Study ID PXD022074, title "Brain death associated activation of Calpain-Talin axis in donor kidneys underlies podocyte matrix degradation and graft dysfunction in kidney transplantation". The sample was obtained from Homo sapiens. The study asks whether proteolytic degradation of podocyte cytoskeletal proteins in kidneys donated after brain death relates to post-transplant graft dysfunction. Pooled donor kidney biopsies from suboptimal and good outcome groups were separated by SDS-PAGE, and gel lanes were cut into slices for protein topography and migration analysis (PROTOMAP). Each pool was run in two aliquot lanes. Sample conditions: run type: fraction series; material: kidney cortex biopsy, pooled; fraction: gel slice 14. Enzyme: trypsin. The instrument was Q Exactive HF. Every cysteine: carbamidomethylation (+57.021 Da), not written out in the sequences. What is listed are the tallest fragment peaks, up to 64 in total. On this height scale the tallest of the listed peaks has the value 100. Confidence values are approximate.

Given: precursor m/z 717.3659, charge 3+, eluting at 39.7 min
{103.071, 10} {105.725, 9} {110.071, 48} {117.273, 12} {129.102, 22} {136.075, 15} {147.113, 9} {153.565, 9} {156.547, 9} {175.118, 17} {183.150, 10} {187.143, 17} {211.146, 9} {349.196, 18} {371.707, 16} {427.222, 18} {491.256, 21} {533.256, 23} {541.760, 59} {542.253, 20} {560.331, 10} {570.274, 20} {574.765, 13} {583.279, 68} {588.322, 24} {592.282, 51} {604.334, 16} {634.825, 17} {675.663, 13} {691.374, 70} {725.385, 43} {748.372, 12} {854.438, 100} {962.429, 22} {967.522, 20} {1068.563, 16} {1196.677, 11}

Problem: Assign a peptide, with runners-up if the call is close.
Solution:
1. VRNAFHQNDTIYSLTSAGR, firm, 99%

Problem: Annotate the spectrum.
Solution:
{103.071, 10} [?] {105.725, 9} [?] {110.071, 48} [immonium H] {117.273, 12} [?] {129.102, 22} [?] {136.075, 15} [immonium Y] {147.113, 9} [?] {153.565, 9} [?] {156.547, 9} [?] {175.118, 17} [y1] {183.150, 10} [?] {187.143, 17} [?] {211.146, 9} [?] {349.196, 18} [?] {371.707, 16} [?] {427.222, 18} [b7(2+)] {491.256, 21} [y5] {533.256, 23} [b9-17(2+)] {541.760, 59} [b9(2+)] {542.253, 20} [?] {560.331, 10} [a5] {570.274, 20} [?] {574.765, 13} [?] {583.279, 68} [b10-18(2+)] {588.322, 24} [b5] {592.282, 51} [b10(2+)] {604.334, 16} [y6] {634.825, 17} [?] {675.663, 13} [?] {691.374, 70} [y7] {725.385, 43} [b6] {748.372, 12} [?] {854.438, 100} [y8] {962.429, 22} [?] {967.522, 20} [y9] {1068.563, 16} [y10] {1196.677, 11} [?]

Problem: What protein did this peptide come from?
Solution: Cytochrome P450 4A11 (CYP4A11, Q02928), residues 232 to 250.

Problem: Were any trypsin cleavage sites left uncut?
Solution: Yes, 1; the enzyme did not cut after R2.

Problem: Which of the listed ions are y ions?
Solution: y1, y5, y6, y7, y8, y9 and y10.